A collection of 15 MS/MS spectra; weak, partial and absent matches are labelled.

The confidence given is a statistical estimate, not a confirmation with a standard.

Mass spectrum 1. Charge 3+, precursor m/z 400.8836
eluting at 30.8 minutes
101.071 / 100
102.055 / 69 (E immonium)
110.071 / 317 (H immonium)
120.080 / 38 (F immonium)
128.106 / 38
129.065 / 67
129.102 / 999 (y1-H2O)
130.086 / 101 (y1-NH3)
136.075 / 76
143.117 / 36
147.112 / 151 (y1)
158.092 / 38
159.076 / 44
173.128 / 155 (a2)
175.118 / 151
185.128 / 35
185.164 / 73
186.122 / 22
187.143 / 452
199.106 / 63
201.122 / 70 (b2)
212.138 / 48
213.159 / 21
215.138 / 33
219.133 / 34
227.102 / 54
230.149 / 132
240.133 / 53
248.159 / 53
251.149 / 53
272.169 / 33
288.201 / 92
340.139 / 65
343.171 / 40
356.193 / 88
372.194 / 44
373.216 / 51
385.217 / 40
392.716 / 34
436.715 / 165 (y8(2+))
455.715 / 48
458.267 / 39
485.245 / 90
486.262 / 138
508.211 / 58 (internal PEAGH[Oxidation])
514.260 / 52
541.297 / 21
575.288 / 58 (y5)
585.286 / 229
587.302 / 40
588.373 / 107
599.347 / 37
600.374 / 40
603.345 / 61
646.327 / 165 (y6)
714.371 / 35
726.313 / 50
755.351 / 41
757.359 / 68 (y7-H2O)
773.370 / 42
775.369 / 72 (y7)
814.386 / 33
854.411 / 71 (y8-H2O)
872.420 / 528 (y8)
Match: VTKPEAGH[Oxidation]FAK (leaning)

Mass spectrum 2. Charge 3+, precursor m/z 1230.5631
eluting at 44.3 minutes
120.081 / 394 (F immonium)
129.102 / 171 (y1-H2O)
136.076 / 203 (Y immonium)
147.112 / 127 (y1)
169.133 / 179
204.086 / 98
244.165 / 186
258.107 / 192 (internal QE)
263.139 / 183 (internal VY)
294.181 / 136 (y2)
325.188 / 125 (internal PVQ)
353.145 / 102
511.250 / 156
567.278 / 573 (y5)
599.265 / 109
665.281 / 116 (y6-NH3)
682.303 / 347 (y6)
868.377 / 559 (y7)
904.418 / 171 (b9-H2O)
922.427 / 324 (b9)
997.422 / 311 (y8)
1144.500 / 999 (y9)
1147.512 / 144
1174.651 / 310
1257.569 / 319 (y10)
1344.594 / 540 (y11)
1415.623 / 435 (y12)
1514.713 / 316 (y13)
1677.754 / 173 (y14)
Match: MSLDAFTGVDMSFGPVQEVYVASLFEWDGTDFK isolated at M+1 (leaning) / MSLDAFTGVDMSFGPVQ[Deamidated]EVYVASLFEWDGTDFK (doubtful)
Deamidation and a 13C precursor both add about 1 Da.

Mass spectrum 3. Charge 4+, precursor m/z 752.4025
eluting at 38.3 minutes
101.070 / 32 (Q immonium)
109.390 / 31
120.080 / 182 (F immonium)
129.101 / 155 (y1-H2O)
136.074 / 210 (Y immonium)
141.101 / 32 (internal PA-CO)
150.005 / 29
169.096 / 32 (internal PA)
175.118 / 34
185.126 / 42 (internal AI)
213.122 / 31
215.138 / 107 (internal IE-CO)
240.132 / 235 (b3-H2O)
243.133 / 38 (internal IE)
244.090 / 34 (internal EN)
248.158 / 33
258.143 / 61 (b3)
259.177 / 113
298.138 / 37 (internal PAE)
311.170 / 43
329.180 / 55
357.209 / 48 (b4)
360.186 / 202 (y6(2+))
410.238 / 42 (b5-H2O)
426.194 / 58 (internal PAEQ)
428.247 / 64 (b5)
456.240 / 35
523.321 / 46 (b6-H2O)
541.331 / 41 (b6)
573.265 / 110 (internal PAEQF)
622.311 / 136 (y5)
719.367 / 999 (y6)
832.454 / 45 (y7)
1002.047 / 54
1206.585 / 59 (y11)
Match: GTVVAIENGYVLVDAGLKSESAIPAEQFK isolated at M+1 (leaning) / GTVVAIEN[Deamidated]GYVLVDAGLKSESAIPAEQFK (doubtful)
Deamidation and a 13C precursor both add about 1 Da.

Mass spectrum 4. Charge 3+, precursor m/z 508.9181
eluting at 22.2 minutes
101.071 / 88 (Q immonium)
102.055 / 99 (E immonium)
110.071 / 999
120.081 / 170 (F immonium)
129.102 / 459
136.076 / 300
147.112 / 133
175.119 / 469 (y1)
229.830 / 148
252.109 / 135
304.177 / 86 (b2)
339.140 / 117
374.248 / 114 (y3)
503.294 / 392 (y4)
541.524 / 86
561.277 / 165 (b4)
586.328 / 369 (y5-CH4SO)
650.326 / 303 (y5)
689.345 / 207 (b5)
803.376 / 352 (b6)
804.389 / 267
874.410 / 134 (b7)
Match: FRQEQNAM[Oxidation]EAKR isolated at M+1 (confident)

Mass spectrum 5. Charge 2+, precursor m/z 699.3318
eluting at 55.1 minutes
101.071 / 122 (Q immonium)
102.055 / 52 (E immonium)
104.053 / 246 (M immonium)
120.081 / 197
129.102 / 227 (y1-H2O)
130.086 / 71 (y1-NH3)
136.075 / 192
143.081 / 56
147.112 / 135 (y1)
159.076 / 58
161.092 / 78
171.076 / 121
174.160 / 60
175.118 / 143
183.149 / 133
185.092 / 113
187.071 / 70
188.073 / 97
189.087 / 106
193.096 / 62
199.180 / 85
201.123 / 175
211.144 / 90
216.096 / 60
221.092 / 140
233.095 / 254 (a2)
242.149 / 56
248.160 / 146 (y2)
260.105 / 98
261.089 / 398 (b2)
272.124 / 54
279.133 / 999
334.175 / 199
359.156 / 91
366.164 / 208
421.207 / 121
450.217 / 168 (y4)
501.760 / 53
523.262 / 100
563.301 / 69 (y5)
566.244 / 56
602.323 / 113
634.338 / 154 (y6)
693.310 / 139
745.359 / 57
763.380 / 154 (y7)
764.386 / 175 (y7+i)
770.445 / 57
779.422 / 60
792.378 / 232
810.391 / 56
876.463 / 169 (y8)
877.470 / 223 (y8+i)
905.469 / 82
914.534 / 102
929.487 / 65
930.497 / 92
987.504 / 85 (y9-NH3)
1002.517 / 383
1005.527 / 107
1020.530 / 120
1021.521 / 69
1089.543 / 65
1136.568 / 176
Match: MEMQLEAISDTK isolated at M+2 (confident)

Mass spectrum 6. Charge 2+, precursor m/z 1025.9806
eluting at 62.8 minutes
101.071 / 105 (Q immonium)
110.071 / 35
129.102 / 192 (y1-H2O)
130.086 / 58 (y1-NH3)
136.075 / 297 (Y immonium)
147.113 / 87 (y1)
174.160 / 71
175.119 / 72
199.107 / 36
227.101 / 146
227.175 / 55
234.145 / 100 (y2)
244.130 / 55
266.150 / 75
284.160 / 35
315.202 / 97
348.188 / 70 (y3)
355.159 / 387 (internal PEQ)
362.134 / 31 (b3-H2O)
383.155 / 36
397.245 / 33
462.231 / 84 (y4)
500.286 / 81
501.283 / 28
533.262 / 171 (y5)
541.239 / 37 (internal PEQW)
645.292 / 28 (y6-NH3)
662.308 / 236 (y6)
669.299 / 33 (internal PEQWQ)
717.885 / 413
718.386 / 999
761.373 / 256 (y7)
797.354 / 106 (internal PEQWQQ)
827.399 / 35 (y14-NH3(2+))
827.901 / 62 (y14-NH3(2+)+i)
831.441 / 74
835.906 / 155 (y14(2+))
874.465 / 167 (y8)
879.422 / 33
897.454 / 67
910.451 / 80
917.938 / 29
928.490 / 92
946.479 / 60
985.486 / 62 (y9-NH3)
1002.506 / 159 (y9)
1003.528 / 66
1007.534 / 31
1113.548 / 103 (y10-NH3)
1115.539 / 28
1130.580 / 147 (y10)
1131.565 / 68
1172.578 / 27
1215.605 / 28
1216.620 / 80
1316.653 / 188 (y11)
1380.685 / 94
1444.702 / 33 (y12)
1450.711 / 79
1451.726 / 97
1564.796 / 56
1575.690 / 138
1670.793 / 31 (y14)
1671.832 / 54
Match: ESYPEQWQQIVEANNSK isolated at M+1 (confident)

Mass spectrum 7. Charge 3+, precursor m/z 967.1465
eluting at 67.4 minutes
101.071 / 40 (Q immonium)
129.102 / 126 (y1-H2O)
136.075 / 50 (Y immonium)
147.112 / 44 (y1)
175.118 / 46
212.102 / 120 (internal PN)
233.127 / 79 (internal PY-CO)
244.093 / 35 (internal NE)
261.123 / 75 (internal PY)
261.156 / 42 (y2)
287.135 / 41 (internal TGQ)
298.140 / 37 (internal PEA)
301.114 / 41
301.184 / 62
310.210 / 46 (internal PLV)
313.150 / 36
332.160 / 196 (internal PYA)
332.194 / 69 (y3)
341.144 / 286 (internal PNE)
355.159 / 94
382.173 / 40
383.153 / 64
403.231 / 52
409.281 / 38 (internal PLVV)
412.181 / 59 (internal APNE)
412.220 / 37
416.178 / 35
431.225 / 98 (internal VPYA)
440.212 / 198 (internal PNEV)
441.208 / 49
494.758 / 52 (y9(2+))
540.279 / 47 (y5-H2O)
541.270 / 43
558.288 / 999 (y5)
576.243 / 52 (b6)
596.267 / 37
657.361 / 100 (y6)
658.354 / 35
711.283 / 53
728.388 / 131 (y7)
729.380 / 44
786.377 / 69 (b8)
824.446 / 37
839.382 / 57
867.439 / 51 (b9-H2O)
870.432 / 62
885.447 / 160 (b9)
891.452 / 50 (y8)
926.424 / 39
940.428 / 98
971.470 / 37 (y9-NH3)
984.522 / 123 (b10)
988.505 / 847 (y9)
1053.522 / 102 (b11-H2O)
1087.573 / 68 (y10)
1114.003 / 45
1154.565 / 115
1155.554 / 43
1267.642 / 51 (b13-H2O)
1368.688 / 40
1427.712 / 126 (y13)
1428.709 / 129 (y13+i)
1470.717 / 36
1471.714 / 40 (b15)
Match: MTGQASPLVVSVN[Deamidated]DAPNEVPYAVPEANK isolated at M+1 (tentative) / MTGQASPLVVSVNDAPNEVPYAVPEANK isolated at M+2 (doubtful) / MTGQASPLVVSVNDAPN[Deamidated]EVPYAVPEANK isolated at M+1 (doubtful)
Deamidation and a 13C precursor both add about 1 Da.

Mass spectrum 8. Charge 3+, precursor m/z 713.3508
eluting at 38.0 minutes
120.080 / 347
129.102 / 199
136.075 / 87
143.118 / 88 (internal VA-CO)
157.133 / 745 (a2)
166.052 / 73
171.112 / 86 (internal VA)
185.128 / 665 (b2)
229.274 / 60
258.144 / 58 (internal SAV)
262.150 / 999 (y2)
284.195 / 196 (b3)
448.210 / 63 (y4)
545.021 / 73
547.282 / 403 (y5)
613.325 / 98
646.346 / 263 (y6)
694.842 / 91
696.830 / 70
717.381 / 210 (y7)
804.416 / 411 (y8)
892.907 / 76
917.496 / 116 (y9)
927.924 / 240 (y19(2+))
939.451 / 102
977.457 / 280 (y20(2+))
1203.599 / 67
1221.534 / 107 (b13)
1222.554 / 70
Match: AIVAEVNEAASGALSAVVADSR + a calcium ion in place of two protons (+37.947 Da) (site open) (tentative)

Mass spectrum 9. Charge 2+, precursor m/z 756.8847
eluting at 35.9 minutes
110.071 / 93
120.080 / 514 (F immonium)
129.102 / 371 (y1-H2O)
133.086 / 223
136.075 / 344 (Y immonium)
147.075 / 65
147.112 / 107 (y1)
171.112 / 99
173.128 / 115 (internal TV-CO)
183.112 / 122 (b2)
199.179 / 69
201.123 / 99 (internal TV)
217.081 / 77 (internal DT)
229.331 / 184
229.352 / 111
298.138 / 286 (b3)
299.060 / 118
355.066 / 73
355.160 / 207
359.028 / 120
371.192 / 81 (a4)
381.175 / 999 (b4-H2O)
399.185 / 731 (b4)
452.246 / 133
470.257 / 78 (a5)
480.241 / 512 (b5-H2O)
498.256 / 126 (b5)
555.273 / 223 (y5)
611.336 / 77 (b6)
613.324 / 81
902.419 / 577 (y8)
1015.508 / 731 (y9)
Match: [Delta:H(2)C(2)]-VGDTVIFAESYGTK (fairly confident)

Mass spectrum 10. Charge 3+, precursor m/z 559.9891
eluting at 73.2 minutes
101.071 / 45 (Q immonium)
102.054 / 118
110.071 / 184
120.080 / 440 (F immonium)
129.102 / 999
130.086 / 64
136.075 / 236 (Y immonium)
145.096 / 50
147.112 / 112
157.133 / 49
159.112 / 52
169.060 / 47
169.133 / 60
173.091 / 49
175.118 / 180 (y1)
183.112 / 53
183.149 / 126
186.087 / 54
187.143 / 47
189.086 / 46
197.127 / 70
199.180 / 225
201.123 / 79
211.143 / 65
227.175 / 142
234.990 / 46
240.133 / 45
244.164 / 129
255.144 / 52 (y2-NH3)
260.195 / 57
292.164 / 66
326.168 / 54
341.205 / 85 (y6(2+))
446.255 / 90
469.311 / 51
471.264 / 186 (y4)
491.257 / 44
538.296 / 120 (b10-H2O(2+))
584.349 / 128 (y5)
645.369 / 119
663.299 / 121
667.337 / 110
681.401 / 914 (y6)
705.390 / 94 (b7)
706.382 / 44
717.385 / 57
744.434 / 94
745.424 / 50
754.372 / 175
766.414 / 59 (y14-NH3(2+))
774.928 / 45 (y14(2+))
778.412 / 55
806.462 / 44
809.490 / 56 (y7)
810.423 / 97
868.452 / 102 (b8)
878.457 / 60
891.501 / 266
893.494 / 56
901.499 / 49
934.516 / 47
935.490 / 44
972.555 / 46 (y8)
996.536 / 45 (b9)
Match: KGVSVSFYKPIAQPR isolated at M+1 (confident)

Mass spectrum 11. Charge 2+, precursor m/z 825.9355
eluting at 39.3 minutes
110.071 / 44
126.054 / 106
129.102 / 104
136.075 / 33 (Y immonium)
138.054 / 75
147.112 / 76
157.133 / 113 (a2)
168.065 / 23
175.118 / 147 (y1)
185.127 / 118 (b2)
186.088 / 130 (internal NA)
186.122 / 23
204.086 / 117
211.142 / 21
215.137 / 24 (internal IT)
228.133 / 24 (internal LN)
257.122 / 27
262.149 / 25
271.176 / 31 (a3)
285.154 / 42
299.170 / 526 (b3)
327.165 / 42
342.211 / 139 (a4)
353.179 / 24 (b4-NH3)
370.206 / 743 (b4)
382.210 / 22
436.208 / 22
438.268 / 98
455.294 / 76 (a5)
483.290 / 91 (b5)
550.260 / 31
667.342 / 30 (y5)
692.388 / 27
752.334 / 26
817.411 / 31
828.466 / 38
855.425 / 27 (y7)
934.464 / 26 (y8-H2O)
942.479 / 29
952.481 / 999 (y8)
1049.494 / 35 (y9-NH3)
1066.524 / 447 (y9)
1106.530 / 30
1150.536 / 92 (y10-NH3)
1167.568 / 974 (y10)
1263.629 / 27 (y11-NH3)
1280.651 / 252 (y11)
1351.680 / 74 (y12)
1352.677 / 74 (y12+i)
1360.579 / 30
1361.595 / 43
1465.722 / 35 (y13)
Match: ALNAITNPSTNSYKR isolated at M+1 (confident)

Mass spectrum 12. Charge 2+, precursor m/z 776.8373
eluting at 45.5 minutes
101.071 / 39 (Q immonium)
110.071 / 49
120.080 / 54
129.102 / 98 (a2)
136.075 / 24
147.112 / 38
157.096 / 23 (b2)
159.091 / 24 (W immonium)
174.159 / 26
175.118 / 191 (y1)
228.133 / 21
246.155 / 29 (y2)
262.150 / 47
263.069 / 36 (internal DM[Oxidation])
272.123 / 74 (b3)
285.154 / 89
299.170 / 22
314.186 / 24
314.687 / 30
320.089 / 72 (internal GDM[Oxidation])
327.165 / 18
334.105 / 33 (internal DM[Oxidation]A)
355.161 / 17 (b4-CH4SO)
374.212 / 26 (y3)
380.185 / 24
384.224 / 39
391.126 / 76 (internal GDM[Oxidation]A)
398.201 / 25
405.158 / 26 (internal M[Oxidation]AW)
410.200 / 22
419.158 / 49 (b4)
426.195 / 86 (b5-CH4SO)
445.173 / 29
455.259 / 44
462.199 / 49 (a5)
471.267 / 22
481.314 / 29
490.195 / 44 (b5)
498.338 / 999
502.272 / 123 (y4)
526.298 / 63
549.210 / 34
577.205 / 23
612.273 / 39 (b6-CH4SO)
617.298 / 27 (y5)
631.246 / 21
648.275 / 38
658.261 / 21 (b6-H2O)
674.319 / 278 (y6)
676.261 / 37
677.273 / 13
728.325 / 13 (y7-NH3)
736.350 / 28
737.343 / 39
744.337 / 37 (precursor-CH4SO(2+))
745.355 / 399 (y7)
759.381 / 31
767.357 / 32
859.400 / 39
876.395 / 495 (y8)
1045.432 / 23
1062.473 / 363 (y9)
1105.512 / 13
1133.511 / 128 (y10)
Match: VGDM[Oxidation]AWMAGDQQAR isolated at M+1 (confident)

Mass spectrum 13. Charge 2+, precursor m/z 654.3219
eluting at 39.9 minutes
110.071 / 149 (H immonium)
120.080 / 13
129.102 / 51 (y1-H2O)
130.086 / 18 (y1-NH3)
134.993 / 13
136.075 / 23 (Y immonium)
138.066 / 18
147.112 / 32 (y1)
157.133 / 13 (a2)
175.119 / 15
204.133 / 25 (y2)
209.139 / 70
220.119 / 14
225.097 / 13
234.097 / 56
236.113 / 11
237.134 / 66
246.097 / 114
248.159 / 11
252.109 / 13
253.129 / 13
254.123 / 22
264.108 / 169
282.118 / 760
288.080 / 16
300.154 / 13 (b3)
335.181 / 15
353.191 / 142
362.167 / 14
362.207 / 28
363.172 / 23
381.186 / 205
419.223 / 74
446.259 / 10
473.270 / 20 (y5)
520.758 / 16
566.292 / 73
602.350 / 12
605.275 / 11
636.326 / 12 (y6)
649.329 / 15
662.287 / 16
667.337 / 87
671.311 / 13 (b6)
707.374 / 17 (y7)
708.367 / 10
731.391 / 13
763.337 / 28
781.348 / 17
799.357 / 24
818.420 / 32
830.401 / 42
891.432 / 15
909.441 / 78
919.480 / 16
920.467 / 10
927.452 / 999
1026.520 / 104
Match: ALDYHAYPTAGK isolated at M+1 (leaning)

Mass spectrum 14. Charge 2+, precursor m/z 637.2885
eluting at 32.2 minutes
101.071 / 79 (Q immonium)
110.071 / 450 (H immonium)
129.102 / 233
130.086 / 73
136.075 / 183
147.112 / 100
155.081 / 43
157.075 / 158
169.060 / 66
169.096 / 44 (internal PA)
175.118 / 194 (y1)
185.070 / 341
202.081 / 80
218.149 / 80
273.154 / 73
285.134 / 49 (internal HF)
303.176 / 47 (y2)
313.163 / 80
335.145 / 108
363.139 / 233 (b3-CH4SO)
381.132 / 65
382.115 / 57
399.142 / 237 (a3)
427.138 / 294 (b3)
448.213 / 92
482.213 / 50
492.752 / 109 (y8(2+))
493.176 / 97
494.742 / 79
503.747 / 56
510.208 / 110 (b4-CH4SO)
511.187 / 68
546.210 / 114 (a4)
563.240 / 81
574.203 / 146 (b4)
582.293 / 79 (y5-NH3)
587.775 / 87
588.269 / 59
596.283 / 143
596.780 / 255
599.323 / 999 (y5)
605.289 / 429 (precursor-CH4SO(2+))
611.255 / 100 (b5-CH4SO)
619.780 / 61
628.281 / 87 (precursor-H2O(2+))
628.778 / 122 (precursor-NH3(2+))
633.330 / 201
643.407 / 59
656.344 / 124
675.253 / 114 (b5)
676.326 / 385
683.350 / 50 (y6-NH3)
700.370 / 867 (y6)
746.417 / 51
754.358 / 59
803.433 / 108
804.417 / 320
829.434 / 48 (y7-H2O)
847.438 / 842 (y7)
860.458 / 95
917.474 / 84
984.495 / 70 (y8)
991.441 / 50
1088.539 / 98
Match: [Formyl]-M[Oxidation]NHFTPAQQR (fairly confident)

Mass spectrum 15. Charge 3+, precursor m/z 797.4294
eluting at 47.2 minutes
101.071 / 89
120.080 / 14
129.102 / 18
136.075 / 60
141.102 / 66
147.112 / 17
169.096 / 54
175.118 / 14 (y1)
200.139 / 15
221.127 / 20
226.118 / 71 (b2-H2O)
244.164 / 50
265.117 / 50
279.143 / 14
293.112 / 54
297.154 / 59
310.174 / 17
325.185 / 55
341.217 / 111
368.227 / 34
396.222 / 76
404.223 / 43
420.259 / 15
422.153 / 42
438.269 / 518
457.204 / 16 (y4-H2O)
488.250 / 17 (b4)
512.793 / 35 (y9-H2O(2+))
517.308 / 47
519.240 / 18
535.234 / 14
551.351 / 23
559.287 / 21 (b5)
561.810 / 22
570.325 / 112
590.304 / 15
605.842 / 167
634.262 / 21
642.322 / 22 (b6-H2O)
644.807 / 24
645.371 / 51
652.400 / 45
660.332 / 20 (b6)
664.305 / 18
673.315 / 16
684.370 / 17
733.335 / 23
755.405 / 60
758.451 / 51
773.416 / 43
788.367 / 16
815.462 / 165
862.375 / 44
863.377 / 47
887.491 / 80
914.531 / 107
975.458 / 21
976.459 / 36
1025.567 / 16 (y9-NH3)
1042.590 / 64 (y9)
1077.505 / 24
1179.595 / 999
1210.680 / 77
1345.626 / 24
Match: DKIMATTIDNSRVILEIDNAR isolated at M+2 (tentative)

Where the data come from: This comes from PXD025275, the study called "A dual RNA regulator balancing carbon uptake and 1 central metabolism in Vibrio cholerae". The sample analysed here came from Vibrio cholerae O1 biovar El Tor str. N16961. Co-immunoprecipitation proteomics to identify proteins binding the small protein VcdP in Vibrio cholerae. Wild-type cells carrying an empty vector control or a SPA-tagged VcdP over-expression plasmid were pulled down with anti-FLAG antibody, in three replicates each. Experimental condition: material: cell lysate immunoprecipitate; genotype: wild type with SPA-tagged vcdP over-expression plasmid; treatment: anti-FLAG pull-down; medium: LB; time: mid-log phase. The digestion used trypsin. Data were collected with HCD fragmentation on Q Exactive Plus.